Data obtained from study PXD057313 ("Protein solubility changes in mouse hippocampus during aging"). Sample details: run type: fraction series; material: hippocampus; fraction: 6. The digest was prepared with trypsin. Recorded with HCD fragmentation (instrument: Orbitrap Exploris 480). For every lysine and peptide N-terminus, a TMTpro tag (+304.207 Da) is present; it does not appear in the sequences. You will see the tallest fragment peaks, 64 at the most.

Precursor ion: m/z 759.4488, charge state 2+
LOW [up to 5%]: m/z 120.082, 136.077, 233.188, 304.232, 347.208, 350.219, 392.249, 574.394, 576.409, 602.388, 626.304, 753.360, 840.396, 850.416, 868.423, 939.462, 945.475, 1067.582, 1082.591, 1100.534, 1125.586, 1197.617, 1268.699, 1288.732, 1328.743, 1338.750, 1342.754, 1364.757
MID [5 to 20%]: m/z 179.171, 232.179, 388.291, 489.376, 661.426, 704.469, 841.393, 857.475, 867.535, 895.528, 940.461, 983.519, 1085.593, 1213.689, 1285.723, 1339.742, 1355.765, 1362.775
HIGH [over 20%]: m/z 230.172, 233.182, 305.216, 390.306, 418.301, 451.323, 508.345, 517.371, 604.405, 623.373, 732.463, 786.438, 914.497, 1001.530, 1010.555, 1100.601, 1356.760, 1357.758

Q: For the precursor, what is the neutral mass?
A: With 1.00728 as the proton mass, (m/z − 1.00728) × 2 = 1516.883 Da.

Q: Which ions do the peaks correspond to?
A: 451.323 y1, 508.345 y2, 623.373 y3, 786.438 y4, 857.475 y5, 914.497 y6, 1001.530 y7, 1100.601 y8, 418.301 b1, 517.371 b2, 604.405 b3, 661.426 b4, 732.463 b5, 895.528 b6, 1010.555 b7, 1067.582 b8, 983.519 y7-H2O, 1082.591 y8-H2O, 390.306 a1, 489.376 a2, 576.409 a3, 704.469 a5, 867.535 a6, 136.077 immonium Y, 305.216 tag ion

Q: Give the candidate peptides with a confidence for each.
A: IVSGAYDGK [99%]